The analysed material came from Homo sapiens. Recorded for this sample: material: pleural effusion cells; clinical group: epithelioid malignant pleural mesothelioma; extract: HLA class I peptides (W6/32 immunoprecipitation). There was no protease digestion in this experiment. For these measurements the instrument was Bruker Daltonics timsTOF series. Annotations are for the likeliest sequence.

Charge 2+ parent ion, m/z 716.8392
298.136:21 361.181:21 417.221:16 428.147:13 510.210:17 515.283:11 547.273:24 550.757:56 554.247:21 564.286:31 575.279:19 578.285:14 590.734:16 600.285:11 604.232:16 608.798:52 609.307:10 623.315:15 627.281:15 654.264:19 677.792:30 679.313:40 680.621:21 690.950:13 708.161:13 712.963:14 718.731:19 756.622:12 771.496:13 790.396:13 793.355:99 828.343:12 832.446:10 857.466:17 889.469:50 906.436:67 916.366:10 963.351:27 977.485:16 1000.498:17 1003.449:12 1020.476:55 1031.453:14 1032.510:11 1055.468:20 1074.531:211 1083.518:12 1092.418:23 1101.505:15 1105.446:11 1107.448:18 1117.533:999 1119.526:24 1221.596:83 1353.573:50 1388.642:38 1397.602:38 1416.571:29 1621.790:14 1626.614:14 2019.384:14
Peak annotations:
- y3, 417.221
- y4, 564.286
- y5, 679.313
- y6, 793.355
- y7, 906.436
- y8, 1020.476
- y9, 1117.533
- y10 2+, 608.798
- y8-NH3, 1003.449
- y9-NH3 2+, 550.757
- y10-NH3 2+, 600.285
- b3-H2O, 298.136
- internal PNLND, 554.247
- y10 2+ M+1, 609.307
Putative peptide: ESVPNLNDFNQR
Posterior probability: 0.99
Modified residues: none | Molecular formula: C60H93N19O22 | Calculated mass: 1431.6743 Da | Precursor mass error: -7.3 ppm | Backbone bonds with an ion: 8 of 11 | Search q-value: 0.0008 | Protein: Protein NPAT (NPAT, Q14207) | Protein's organism: Homo sapiens | Neutral mass: 1431.664 Da | Order not fixed by the main ion series: E1-S2, N10-R12